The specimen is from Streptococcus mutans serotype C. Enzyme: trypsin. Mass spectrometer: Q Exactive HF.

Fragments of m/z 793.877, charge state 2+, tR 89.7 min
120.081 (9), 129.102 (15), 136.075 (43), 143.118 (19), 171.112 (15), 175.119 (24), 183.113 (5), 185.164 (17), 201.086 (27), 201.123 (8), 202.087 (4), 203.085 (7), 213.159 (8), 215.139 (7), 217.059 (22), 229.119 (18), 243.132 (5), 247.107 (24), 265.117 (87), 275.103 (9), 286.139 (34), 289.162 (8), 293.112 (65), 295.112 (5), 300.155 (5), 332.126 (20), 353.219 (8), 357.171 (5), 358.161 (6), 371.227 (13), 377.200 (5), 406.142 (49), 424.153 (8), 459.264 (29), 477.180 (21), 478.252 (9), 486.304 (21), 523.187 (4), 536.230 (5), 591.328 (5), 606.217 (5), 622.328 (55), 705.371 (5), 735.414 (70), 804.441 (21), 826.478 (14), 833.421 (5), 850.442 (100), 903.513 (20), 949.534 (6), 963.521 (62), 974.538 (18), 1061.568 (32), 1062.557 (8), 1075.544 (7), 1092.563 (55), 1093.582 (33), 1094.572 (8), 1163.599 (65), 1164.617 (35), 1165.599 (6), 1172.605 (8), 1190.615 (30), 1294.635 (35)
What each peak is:
175.12 → y1 +R
289.16 → y2 +N
459.26 → y4 +GL
622.33 → y5 +Y
735.41 → y6 +I
850.44 → y7 +D
963.52 → y8 +I
1092.56 → y9 +E
1163.60 → y10 +A
1294.64 → y11 +M
293.11 → b2 +EY
424.15 → b3 +M
833.42 → y7-NH3
1075.54 → y9-NH3
275.10 → b2-H2O
406.14 → b3-H2O
477.18 → b4-H2O
606.22 → b5-H2O
265.12 → a2
143.12 → int. GL-CO
171.11 → int. GL
201.09 → int. AE
201.12 → int. ID-CO
203.09 → int. MA
215.14 → int. EI-CO
229.12 → int. ID
243.13 → int. EI
295.11 → int. YM
332.13 → int. MAE
358.16 → int. EID
136.08 → imm. Y
Interpretation: EYMAEIDIYGLNR
Reliability: high, 99%
Competing matches: none close
Mods: none
Monoisotopic mass: 1585.7446 Da
Explained intensity: 67%
Protein match: GTP diphosphokinase (IGS65_007020, A0AAX1K114)
Position in protein: 661-673
Organism: Streptococcus mutans
Residues the ladder does not order: E1-Y2, G10-L11